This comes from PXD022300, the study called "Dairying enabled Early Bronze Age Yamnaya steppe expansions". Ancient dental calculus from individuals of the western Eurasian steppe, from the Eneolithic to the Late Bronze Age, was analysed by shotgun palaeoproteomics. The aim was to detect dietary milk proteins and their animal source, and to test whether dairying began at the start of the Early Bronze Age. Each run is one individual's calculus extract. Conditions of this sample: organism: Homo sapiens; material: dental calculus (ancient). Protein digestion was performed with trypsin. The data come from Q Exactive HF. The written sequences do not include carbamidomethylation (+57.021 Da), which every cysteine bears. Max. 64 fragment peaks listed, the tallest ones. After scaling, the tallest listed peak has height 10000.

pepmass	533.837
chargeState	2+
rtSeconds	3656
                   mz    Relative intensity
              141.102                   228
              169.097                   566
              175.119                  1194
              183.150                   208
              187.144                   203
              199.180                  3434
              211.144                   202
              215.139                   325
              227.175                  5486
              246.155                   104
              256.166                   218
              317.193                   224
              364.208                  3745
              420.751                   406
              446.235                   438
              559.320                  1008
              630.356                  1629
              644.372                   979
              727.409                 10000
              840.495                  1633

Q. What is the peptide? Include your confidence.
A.
#1 LLLPALEAAR (almost certain)

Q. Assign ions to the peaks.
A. int. PA-CO (141.102); int. PA (169.097); y1 (175.119); int. LP-CO (183.150); a2 (199.180); int. LP (211.144); b2 (227.175); y2 (246.155); y3 (317.193); y7(2+) (364.208); y8(2+) (420.751); y4 (446.235); y5 (559.320); y6 (630.356); y7 (727.409); y8 (840.495)

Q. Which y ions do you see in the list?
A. y1, y2, y3, y4, y5, y6, y7 and y8.

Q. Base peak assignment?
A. At m/z 727.409: y7, corresponding to the last 7 residues (PALEAAR), charge 1+.

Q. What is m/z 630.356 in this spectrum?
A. The m/z 630.356 peak is y6, meaning the last 6 residues (ALEAAR), charge 1+.

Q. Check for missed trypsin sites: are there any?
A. The peptide contains none.